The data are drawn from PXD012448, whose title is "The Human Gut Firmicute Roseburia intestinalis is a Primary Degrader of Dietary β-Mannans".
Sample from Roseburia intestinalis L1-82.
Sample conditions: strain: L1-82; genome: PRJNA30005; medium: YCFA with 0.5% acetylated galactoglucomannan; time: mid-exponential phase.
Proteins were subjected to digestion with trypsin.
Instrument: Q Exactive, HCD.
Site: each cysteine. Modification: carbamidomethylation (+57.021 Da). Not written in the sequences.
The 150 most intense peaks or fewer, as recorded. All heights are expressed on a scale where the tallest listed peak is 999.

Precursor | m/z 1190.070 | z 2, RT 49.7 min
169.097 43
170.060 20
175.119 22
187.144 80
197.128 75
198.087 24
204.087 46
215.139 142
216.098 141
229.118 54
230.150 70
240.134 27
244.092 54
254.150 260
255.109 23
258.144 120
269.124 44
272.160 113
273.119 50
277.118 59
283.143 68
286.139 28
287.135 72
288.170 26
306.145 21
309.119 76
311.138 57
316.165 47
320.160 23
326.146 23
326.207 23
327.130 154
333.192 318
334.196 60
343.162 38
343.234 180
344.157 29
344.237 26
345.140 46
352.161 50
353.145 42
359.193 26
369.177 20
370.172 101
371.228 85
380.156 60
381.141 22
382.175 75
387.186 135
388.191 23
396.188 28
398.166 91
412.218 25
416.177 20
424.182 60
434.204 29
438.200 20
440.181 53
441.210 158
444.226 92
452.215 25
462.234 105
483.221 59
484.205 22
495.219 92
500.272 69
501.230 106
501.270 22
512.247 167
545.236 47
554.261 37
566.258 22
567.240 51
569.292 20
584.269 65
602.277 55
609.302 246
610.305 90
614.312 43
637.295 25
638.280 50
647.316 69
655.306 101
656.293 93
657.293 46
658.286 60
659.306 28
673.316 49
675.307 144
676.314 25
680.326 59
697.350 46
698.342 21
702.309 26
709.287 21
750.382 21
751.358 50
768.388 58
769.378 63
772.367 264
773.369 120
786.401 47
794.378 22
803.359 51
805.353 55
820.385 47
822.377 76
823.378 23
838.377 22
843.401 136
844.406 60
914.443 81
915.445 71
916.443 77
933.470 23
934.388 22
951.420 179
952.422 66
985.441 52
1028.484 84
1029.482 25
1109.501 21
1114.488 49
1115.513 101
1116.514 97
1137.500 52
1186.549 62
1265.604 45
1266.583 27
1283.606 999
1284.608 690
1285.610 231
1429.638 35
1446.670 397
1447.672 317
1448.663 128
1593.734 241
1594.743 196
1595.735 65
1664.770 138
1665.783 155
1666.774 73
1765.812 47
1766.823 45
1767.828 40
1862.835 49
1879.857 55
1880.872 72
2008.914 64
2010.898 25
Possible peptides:
#1 ITGVENTAFYPASNAAYFEWK (99%)
PTMs: none
Chemical formula: C112H155N25O33
Cleavages seen: 18 of 20
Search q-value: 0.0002
Source protein: Fibronectin type III domain protein (RIL182_01851, C7G7M3)
Species: Roseburia intestinalis
Residues whose order the peaks leave open: I1-T2, W20-K21
Marked peaks: {"1283.61": "y11", "1284.61": "y11 13C", "1446.67": "y12", "333.19": "y2", "1447.67": "y12 13C", "772.37": "y5", "254.15": "b3-H2O", "609.30": "y4", "1593.73": "y13", "1285.61": "y11 13C2", "1594.74": "y13 13C", "343.23": "a4", "512.25": "int. PASNAA", "441.21": "int. PASNA", "1665.78": "y14 13C", "327.13": "int. ENT-H2O", "215.14": "b2", "216.10": "int. NT", "1664.77": "y14", "843.40": "y6", "387.19": "int. TGVE", "1448.66": "y12 13C2", "773.37": "y5 13C", "258.14": "int. TGV", "272.16": "b3", "462.23": "y3", "370.17": "int. PASN", "1115.51": "y9", "1116.51": "y9 13C", "444.23": "y3-H2O", "610.31": "y4 13C", "371.23": "b4", "1028.48": "y8", "914.44": "y7", "187.14": "a2", "916.44": "b9-NH3", "197.13": "b2-H2O", "382.18": "int. AFY", "1666.77": "y14 13C2", "287.14": "int. NTA", "1880.87": "y16 13C", "915.45": "y7 13C", "500.27": "b5", "283.14": "int. FY-CO", "1595.74": "y13 13C2", "2008.91": "y17", "769.38": "b8-NH3", "1186.55": "y10", "844.41": "y6 13C", "334.20": "y2 13C", "277.12": "int. FE", "483.22": "int. TAFY", "768.39": "b8-H2O", "311.14": "int. FY", "1879.86": "y16", "244.09": "int. EN", "229.12": "int. VE", "440.18": "int. YFE", "273.12": "int. ASN", "1862.84": "y16-NH3", "1765.81": "y15", "786.40": "b8", "316.17": "y2-NH3", "697.35": "b7-H2O", "345.14": "int. ENT", "1265.60": "y11-H2O", "1766.82": "y15 13C", "269.12": "int. NTA-H2O", "169.10": "int. PA", "614.31": "b6", "1767.83": "y15 13C2", "343.16": "int. VEN", "1429.64": "y12-NH3", "344.16": "int. ASNA", "434.20": "int. NTAF", "286.14": "int. GVE", "1266.58": "y11-NH3", "240.13": "int. TGV-H2O", "344.24": "a4 13C", "1029.48": "y8 13C", "198.09": "int. NT-H2O", "255.11": "int. ASN-H2O", "388.19": "int. TGVE 13C", "320.16": "int. TAF", "933.47": "b9", "306.15": "int. AAY", "698.34": "b7-NH3", "416.18": "int. ENTA"}